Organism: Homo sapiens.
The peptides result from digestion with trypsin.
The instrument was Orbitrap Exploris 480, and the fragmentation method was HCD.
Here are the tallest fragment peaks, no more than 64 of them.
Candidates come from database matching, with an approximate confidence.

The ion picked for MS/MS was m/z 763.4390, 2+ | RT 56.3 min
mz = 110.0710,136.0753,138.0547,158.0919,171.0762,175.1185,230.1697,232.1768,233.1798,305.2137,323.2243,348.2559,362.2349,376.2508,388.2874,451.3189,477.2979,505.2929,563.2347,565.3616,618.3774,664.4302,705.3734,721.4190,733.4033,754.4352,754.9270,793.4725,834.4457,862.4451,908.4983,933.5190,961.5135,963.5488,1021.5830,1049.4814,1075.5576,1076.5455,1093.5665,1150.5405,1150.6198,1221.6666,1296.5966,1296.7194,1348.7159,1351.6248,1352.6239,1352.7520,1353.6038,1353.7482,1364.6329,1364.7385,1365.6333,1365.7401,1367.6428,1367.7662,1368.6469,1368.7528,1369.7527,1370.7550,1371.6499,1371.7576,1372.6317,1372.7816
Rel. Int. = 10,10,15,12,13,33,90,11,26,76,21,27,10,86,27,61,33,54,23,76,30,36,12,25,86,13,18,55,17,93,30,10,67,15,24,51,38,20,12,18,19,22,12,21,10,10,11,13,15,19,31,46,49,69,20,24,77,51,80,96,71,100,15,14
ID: [TMTpro]-AELDEVNK[TMTpro] - near certain, 99%
Modified residues: a TMTpro tag on the N-terminus and a TMTpro tag on K8 | Theoretical neutral mass: 1524.8645 Da | Intensity explained: 42% | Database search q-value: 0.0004 | Protein: Lamin-B2 (LMNB2, Q03252) | Taxon: Homo sapiens | Measured neutral mass: 1524.863 Da
Peak annotations: 862.4451 b5 | 733.4033 b4 | 376.2508 b1 | 305.2137 intact tag | 565.3616 y2 | 961.5135 b6 | 451.3189 y1 | 793.4725 y4 | 505.2929 b2 | 1075.5576 b7 | 664.4302 y3 | 477.2979 a2 | 618.3774 b3 | 908.4983 y5 | 348.2559 a1 | 1021.5830 y6 | 1150.6198 y7 | 754.9270 p-NH3^2 | 834.4457 a5 | 754.4352 p-H2O^2 | 933.5190 a6